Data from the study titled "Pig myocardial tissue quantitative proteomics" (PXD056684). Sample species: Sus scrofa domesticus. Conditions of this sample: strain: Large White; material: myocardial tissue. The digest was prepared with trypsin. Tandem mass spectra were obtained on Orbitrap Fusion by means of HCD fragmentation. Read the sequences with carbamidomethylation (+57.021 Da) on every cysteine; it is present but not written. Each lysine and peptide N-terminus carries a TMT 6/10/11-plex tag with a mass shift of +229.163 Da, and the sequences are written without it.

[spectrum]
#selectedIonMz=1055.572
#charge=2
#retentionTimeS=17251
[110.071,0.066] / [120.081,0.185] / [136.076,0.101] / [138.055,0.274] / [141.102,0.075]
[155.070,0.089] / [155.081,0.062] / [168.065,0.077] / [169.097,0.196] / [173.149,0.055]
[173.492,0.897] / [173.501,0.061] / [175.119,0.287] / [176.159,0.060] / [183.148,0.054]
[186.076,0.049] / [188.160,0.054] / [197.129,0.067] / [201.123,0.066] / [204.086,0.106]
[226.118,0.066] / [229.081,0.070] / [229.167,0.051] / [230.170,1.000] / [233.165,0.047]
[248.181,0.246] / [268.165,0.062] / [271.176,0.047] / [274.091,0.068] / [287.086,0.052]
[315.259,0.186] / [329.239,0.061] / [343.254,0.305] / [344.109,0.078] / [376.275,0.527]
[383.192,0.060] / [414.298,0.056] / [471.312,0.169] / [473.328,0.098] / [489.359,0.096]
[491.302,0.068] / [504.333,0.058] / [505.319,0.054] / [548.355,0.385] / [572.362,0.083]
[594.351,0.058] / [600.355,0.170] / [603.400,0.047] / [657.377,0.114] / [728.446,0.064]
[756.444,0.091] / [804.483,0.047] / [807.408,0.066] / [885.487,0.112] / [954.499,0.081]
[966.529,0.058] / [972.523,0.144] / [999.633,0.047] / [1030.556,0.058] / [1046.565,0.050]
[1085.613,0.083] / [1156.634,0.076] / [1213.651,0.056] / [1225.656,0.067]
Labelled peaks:
175.119	y1+
548.355	y4+
954.499	y8+
1225.656	y11+
343.254	b1+
471.312	b2+
600.355	b3+
657.377	b4+
756.444	b5+
885.487	b6+
972.523	b7+
1156.634	b9+
1213.651	b10+
271.176	y2-NH3+
315.259	a1+
572.362	a3+
728.446	a5+
1046.565	precursor-H2O++
120.081	F immonium
136.076	Y immonium
230.170	intact tag
Top candidate: IQEGVESLAGYADIFLR, very high
Mods: only the fixed ones
Elemental formula: C93[13C]4H153N22[15N]O29
Share of listed intensity explained: 45%
Cleavages seen: 11 of 16
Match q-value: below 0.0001